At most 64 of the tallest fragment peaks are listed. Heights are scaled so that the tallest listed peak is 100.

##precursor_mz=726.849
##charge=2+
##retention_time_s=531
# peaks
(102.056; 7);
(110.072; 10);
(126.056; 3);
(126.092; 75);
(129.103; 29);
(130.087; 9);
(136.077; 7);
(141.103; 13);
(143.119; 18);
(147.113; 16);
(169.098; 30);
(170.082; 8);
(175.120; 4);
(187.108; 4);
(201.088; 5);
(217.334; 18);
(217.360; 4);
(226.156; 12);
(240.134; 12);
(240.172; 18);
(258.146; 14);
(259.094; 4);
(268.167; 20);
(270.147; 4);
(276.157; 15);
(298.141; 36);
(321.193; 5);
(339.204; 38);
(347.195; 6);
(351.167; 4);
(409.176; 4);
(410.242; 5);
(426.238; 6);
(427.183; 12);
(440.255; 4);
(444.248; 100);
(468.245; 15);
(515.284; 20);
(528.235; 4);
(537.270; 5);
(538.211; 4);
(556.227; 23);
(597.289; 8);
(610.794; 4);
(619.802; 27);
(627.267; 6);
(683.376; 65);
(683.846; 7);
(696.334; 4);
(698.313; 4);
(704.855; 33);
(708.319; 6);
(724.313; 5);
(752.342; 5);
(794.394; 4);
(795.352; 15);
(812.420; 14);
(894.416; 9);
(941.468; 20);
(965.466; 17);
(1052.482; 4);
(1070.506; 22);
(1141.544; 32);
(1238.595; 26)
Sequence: K(+86.00)PAEEEPAAPAEK
Estimated confidence: secure
Next best: nothing close
Elemental formula: C62H97N15O25; Neutral mass: 1451.683 Da
Fragment matches:
- imm. E, 102.056
- y1-H2O, 129.103
- y1-NH3, 130.087
- PA-CO internal, 141.103
- y1, 147.113
- PA internal, 169.098
- a1, 187.108
- AE internal, 201.088
- PAA internal, 240.134
- y2-H2O, 258.146
- EE internal, 259.094
- y2, 276.157
- PAE internal, 298.141
- y3, 347.195
- y4-H2O, 426.238
- PAEE internal, 427.183
- y4, 444.248
- y5, 515.284
- PAAPAE internal, 537.270
- PAEEE internal, 556.227
- y12-H2O++, 610.794
- y12++, 619.802
- y7, 683.376
- y8, 812.420
- y9, 941.468
- y10, 1070.506
- y11, 1141.544
- y12, 1238.595

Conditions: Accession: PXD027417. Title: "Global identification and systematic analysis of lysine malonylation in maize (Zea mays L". Organism: Zea mays. Sample details: strain: Qingnong-11; material: young leaves; time: four-leaf stage; setting: greenhouse, 25 °C; extract: anti-malonyllysine antibody enrichment of tryptic peptides. Protease for the digest: trypsin. Instrument: Q Exactive Plus; fragmentation: HCD.